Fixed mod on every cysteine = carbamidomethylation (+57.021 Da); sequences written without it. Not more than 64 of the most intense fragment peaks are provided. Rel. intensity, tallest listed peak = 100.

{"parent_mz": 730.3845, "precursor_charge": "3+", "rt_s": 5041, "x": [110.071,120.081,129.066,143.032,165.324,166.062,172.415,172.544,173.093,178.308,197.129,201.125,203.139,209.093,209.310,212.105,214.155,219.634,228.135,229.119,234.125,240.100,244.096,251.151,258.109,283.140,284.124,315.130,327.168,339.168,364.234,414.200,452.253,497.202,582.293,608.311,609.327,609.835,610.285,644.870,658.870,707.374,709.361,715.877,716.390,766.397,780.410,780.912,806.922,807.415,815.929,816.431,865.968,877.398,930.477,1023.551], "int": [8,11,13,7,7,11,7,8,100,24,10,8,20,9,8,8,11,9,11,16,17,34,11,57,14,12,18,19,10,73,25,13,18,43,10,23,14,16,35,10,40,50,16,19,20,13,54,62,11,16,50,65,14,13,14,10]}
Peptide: LHLDEVKPEGVVNEAVEQIA
Confidence in the match: confident, 99%
Modifications: none | Chemical formula: C96H157N25O33 | Share of listed intensity explained: 45% | Cleavages seen: 10 of 19 | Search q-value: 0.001 | Observed mass: 2188.132 Da | Peptide ends: one end was not made by the enzyme | Residues the ladder does not order: L1-H2, D4-E5, K7-V11, V16-Q18, I19-A20
Peaks accounted for: 110.071 is imm(H), 203.139 is y2, 251.151 is b2, 284.124 is int PEG, 315.130 is int NEA, 364.234 is b3, 414.200 is int VNEA, 608.311 is b5, 609.327 is b11++, 658.870 is b12++, 707.374 is b6, 715.877 is b13++, 780.410 is b14++, 780.912 is b14++ isotope, 806.922 is b15-H2O++, 807.415 is b15-NH3++, 815.929 is b15++, 816.431 is b15++ isotope

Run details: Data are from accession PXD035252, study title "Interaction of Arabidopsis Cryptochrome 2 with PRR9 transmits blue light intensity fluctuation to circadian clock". Species of origin: Arabidopsis thaliana. Sample details: genotype: PRR9:PRR9-GFP transgenic; material: seedlings; treatment: blue light 40 µmol m-2 s-1; time: 5 h blue light from ZT0 (ZT5); medium: MS medium with 3% sucrose; extract: GFP-Trap immunoprecipitation of PRR9-GFP, on-bead trypsin digest. Proteins were proteolysed with trypsin. Peptides were fragmented with HCD and the spectra were recorded on Orbitrap Fusion Lumos.